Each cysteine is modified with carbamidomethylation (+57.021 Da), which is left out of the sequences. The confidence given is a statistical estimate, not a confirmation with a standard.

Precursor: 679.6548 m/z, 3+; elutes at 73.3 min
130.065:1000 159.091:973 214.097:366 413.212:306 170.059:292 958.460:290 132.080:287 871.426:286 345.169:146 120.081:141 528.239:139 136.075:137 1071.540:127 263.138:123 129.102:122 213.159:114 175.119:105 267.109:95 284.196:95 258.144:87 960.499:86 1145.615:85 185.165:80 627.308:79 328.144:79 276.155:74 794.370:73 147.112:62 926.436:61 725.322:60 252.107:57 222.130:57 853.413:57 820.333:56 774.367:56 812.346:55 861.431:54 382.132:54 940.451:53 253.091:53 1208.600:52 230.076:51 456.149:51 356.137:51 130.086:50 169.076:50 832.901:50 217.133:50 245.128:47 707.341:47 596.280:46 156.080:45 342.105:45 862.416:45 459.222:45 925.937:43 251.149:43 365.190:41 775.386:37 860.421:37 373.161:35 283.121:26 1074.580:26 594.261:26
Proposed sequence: WWDNLNHLSPFVDHEK - 0.99
PTMs: none | Formula: C95H129N25O26 | Monoisotopic mass: 2035.9541 Da | Precursor error: -5.6 ppm | Intensity explained: 52% | Cleavages seen: 13 of 15 | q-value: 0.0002 | Protein match: Isopentenyl-diphosphate Delta-isomerase 1 (Idi1, P58044) | Protein's organism: Mus musculus | Order taken from the database: N4-N6
Peak identities: 120.081 Imm-F | 129.102 y1-18 | 130.086 y1-17 | 147.112 y1 | 159.091 Imm-W | 217.133 int PF-28 | 230.076 int DN | 245.128 int PF | 251.149 int HL | 252.107 int NH | 253.091 int DH | 258.144 y2-18 | 267.109 int HE | 276.155 y2 | 345.169 a2 | 365.190 int LNH | 373.161 b2 | 382.132 int DHE | 413.212 y3 | 459.222 int PFVD | 528.239 y4 | 596.280 int PFVDH | 627.308 y5 | 725.322 int PFVDHE | 774.367 y6 | 775.386 y13^2 | 832.901 y14^2 | 853.413 y7-18 | 871.426 y7 | 925.937 y15^2 | 926.436 y15^2+i | 940.451 y8-18 | 958.460 y8 | 1071.540 y9 | 1208.600 y10

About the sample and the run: This one is from Mus musculus. The enzyme used for digestion was trypsin. Spectra were recorded on Q Exactive HF using HCD fragmentation.